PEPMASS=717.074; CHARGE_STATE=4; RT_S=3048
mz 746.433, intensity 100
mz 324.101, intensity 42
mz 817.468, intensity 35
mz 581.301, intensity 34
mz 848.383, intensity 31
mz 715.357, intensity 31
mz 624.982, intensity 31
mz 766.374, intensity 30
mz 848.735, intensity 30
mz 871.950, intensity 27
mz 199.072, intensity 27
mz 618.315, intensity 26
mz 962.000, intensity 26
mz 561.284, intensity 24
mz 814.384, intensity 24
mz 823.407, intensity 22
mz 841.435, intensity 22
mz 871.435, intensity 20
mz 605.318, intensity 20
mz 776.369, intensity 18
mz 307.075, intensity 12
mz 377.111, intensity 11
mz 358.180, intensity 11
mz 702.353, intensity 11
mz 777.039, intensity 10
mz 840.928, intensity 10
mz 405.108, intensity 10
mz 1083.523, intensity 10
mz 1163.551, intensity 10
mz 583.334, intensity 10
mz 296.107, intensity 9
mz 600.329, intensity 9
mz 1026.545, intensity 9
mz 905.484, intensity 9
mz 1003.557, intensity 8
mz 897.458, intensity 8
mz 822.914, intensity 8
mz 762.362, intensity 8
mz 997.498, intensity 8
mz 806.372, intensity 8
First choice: YC(cam)TDC(cam)DEIQFKEDGTWAPMRSKK [90%]
Mods: carbamidomethylation on C2 and carbamidomethylation on C5 | Monoisotopic mass: 2864.2568 Da | Explained intensity: 34% | Bond coverage: 8 of 22 | Taxon: Homo sapiens | Precursor neutral mass: 2864.267 Da | Order not shown by the fragments: Y1-C2, D6-Q9, F10-T15, P18-K23
Peak annotations:
746.433  y6
817.468  y7
1003.557  y8
840.928  y14^2
1083.523  y18^2
1163.551  y19^2
814.384  y20^3
324.101  b2
296.107  a2
377.111  int C(cam)TD
405.108  int C(cam)DE
600.329  int PMRSK

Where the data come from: The sample material stems from Homo sapiens. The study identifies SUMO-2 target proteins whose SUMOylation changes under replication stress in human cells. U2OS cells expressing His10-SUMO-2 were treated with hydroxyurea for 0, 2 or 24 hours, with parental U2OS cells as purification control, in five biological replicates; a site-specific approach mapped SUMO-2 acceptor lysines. The sample: strain: U2OS; treatment: hydroxyurea; time: 2 h; extract: His10-SUMO-2 conjugate purification (denaturing). Protease used: trypsin. Fragmentation by HCD.